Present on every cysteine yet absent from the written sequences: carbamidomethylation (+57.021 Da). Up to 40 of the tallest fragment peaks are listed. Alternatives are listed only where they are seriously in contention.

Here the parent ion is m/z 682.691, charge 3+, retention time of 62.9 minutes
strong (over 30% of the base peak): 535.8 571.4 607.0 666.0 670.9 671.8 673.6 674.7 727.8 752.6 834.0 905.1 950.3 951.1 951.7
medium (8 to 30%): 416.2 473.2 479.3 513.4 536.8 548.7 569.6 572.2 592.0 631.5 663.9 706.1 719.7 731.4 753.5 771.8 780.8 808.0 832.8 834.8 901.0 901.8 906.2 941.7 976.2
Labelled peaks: y4 at 592.0; y5 +N at 706.1; y6 +Q at 834.0; y7 +A at 905.1; y8 +A at 976.2; b8²⁺ at 479.3; b9²⁺ +I at 535.8; b10²⁺ +A at 571.4; b11²⁺ +A at 607.0; b12²⁺ +Q at 670.9; b13²⁺ +N at 727.8; b14²⁺ +C at 808.0; b15²⁺ +W at 901.0; b16²⁺ +V at 950.3; y6 iso1 at 834.8; y7 iso1 at 906.2
Candidates: {"SLLRPDFQIAAQNCWVK": 0.99}
PTMs: only the fixed ones; Calculated mass: 2045.0517 Da; Bond coverage: 9 of 16; Precursor neutral mass: 2045.051 Da

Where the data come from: The protease here was trypsin. The technique used to fragment the peptides was CID. Fragment m/z values are accurate only to about 0.5.